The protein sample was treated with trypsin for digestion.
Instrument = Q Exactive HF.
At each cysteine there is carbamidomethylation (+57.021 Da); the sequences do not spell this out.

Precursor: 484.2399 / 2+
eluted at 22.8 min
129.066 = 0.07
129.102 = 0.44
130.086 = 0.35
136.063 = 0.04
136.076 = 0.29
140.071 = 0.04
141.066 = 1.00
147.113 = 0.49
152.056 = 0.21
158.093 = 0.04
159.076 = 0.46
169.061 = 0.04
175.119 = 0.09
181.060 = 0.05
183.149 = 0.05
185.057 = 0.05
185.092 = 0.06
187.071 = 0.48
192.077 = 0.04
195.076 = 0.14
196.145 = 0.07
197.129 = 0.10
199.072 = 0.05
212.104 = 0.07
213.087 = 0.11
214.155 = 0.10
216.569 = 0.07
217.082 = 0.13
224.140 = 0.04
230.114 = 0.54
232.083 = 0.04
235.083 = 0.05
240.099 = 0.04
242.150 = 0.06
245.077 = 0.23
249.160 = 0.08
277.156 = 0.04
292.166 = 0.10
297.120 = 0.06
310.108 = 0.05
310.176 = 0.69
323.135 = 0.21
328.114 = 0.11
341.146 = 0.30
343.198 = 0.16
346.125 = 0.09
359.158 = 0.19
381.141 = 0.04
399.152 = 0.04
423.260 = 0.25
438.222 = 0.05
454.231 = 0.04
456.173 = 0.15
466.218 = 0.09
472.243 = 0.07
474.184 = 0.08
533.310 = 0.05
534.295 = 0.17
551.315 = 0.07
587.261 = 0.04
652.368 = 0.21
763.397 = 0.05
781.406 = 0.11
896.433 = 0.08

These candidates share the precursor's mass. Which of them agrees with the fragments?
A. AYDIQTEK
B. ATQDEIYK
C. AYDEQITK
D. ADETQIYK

D, namely ADETQIYK. Matched b and y ions stand at 2 for A, 4 for B, 2 for C and 8 for D.

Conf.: high, 99%
Fragment assignments:
y1	147.11
y2	310.18
y3	423.26
y4	551.32
y5	652.37
y6	781.41
y7	896.43
b2	187.07
y1-H2O	129.10
y1-NH3	130.09
y2-H2O	292.17
y4-H2O	533.31
y4-NH3	534.30
y6-H2O	763.40
b2-H2O	169.06
b4-H2O	399.15
a2	159.08
int. DET-H2O	328.11
int. ETQ-H2O	341.15
int. TQI	343.20
int. DET	346.13
int. ETQ	359.16
int. ETQI	472.24
int. DETQ	474.18
imm. Y	136.08